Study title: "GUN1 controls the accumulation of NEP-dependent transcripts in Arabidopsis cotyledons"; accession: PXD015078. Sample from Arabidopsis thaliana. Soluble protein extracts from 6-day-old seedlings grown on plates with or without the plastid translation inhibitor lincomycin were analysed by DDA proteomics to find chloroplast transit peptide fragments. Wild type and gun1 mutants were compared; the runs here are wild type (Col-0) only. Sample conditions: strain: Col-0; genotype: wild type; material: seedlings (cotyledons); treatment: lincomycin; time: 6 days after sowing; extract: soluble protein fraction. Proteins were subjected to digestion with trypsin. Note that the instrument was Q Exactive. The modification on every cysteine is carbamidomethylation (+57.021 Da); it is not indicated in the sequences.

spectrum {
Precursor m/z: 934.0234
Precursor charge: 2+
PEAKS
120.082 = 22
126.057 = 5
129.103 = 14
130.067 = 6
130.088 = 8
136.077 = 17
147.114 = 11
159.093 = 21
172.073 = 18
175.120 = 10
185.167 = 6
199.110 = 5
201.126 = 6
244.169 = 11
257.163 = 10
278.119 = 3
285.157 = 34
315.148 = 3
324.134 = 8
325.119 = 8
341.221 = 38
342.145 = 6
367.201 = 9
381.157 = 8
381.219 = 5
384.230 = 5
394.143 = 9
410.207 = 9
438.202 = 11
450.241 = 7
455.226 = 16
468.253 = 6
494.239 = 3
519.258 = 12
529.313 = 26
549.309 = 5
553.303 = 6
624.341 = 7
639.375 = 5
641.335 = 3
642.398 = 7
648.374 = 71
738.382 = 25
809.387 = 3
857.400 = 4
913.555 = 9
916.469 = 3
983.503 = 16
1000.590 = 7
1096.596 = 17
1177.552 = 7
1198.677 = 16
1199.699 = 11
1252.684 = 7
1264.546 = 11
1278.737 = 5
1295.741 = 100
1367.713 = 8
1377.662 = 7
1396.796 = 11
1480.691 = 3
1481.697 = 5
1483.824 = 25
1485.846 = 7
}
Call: GNIVSTPPTSGTILPGVTR (confidence 0.99)
Modified residues: none
Molecular formula: C81H139N23O27
Share of listed intensity explained: 46%
Measured neutral mass: 1866.032 Da
Order not shown by the fragments: G1-N2, P8-T9, G11-I13, P15-T18
Annotation:
ion	m/z
y13	1295.741
y13²⁺	648.374
b3	285.157
y5	529.313
y15	1483.824
b2	172.073
y12	1198.677
y14	1396.796
a3	257.163
y1	175.120
b4-NH3	367.201
y9	913.555
y6	642.398
y10	1000.590
int VT	201.126
y13-H2O²⁺	639.375
int TP	199.110
b4	384.230